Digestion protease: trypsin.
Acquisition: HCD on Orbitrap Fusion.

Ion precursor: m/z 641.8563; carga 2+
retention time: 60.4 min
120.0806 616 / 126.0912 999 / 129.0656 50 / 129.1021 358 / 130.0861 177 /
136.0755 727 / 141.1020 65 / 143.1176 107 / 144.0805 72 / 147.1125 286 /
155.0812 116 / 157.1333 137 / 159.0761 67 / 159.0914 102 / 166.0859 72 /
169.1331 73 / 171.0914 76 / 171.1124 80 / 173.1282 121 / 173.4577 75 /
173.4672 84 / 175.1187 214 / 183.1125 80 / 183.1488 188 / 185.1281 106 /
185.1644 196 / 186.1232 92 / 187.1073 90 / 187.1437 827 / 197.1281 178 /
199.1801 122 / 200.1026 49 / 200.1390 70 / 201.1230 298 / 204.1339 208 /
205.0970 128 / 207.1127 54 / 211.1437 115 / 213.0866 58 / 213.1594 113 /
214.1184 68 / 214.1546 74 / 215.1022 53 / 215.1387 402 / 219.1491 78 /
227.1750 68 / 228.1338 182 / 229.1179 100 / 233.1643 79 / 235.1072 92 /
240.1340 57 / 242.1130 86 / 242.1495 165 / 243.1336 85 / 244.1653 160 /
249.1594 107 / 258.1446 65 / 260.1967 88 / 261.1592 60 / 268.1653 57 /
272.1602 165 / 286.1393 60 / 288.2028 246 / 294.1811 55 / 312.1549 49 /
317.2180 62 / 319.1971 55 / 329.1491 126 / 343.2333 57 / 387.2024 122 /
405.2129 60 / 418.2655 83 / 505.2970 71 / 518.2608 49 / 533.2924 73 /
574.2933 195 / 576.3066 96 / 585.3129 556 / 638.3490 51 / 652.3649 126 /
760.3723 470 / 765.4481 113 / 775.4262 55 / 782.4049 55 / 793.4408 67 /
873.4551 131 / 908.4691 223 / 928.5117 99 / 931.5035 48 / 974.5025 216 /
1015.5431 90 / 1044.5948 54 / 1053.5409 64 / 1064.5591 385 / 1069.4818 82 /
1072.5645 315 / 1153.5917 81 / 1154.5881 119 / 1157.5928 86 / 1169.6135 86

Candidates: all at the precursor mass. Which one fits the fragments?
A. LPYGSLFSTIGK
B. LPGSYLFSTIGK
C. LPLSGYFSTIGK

B, i.e. LPGSYLFSTIGK. The matched b and y ions number 12 for A, 15 for B and 10 for C.

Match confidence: confident, 99%
Peak labels: imm F (120.08) | y1-H2O (129.10) | y1-NH3 (130.09) | imm Y (136.08) | y1 (147.11) | a2 (183.15) | y2-H2O (186.12) | y2-NH3 (187.11) | y2 (204.13) | b2 (211.14) | internal-PGS (242.11) | b3 (268.17) | internal-TIG (272.16) | y3 (317.22) | y4 (418.27) | y5 (505.30) | b5 (518.26) | y11-H2O++ (576.31) | y11++ (585.31) | y6 (652.36) | y7 (765.45) | y8 (928.51) | y9 (1015.54) | y10 (1072.56) | y11 (1169.61)